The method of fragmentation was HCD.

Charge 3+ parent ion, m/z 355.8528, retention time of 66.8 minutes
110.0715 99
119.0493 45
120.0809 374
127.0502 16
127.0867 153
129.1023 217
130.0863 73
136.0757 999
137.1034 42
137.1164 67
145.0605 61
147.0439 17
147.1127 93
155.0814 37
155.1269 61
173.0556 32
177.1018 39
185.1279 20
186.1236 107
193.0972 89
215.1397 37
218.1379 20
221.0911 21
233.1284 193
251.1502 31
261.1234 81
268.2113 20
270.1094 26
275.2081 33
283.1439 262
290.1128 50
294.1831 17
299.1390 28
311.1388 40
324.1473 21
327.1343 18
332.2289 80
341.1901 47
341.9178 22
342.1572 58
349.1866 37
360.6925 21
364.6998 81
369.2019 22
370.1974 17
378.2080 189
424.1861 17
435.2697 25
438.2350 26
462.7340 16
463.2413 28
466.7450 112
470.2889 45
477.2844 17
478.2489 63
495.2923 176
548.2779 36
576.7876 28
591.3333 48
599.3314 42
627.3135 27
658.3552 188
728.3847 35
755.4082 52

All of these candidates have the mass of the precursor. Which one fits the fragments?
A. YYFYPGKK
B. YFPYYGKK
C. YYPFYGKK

Candidate B. Match counts for b and y ions: 4 for A, 8 for B and 6 for C.

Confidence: confident, 99%
Labelled peaks: 120.0809 imm(F); 129.1023 y1-H2O; 130.0863 y1-NH3; 136.0757 imm(Y); 147.1127 y1; 186.1236 internal GK; 193.0972 internal YG-CO; 221.0911 internal YG; 233.1284 internal PY-CO; 261.1234 internal PY; 275.2081 y2; 283.1439 a2; 299.1390 internal YY-CO; 311.1388 b2; 327.1343 internal YY; 332.2289 y3; 349.1866 internal YGK; 378.2080 y6²⁺; 424.1861 internal PYY; 477.2844 y4-H2O; 495.2923 y4; 658.3552 y5; 755.4082 y6